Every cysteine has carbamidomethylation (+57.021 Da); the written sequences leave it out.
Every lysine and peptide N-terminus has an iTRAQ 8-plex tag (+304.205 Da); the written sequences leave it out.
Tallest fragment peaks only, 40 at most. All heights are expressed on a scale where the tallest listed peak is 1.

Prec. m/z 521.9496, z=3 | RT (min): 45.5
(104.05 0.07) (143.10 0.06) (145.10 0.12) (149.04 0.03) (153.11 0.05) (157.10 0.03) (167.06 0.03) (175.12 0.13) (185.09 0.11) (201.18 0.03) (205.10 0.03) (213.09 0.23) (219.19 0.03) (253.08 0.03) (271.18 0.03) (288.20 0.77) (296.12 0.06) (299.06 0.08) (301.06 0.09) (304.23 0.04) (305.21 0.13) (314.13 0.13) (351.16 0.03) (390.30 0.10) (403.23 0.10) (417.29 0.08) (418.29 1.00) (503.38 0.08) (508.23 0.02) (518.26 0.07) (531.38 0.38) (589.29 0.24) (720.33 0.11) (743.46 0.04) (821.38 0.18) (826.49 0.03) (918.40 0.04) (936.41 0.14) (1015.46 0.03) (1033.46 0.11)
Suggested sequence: LIPDTMADDIR
Probability correct: 99%
Other candidates: none close
PTMs: only the fixed ones | Chemical formula: C60[13C]7H114N17[15N]O22S | Calculated monoisotopic mass: 1562.8281 Da | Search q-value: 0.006 | From protein: Small ribosomal subunit protein eS1 (C7M84_002597, A0A3R7MJX1) | Residues: 191-201 | Protein's organism: Penaeus vannamei | Order taken from the database: none
Ions assigned: y1 at 175.12, y2 at 288.20, y3 at 403.23, y4 at 518.26, y5 at 589.29, y6 at 720.33, y7 at 821.38, y8 at 936.41, y9 at 1033.46, b1 at 418.29, b2 at 531.38, b4 at 743.46, y2-NH3 at 271.18, y8-H2O at 918.40, y9-H2O at 1015.46, y9-H2O²⁺ at 508.23, b5-H2O at 826.49, a1 at 390.30, a2 at 503.38, internal-PD-CO at 185.09, internal-PD at 213.09, internal-PDT-H2O at 296.12, internal-PDT at 314.13, imm. M at 104.05, cleaved tag at 305.21

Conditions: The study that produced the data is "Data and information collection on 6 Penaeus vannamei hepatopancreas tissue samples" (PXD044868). Sample origin: Penaeus vannamei. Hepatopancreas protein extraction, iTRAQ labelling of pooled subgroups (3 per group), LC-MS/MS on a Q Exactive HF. Sample conditions: material: hepatopancreas; treatment: white spot syndrome virus infection; time: 12 h post infection. The peptides come from proteins digested with trypsin. Measured on Q Exactive HF.